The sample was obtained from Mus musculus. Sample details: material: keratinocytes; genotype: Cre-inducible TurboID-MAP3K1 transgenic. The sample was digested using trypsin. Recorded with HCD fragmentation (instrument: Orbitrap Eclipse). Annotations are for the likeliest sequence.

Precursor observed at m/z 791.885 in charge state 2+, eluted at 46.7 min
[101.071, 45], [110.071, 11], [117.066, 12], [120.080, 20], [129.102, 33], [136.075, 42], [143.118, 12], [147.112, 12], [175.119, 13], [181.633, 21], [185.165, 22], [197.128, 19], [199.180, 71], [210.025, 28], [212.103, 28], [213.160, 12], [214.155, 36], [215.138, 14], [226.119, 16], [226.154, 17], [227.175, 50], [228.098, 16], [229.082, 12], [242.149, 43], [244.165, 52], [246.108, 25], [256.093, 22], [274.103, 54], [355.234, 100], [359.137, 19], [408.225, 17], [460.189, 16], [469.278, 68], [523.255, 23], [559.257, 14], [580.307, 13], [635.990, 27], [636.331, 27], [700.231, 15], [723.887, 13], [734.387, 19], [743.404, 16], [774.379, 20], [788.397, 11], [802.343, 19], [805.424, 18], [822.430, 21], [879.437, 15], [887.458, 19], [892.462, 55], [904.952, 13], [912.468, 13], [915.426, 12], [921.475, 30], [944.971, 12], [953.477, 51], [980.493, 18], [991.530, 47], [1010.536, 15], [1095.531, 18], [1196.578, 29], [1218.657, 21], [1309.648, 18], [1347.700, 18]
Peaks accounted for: {"147.11": "y1 +K", "408.23": "y3 +NF", "523.26": "y4 +D", "636.33": "y5 +L", "822.43": "y7 +SV", "980.49": "y9 +SA", "1095.53": "y10 +D", "1196.58": "y11 +T", "1309.65": "y12 +L", "274.10": "b2 +SE[Carbamidomethyl]", "129.10": "y1-H2O", "805.42": "y7-NH3", "256.09": "b2-H2O", "246.11": "a2", "120.08": "imm(F)"}
Best hit: SE[Carbamidomethyl]LTDSASVLDNFK
Probability: 0.35
Alternative assignments: [Carbamidomethyl]-SELTDSASVLDNFK (prob. 0.35); anything else (prob. 0.30)
Too few site-determining ions to place the modification firmly.
Precursor neutral mass: 1581.755 Da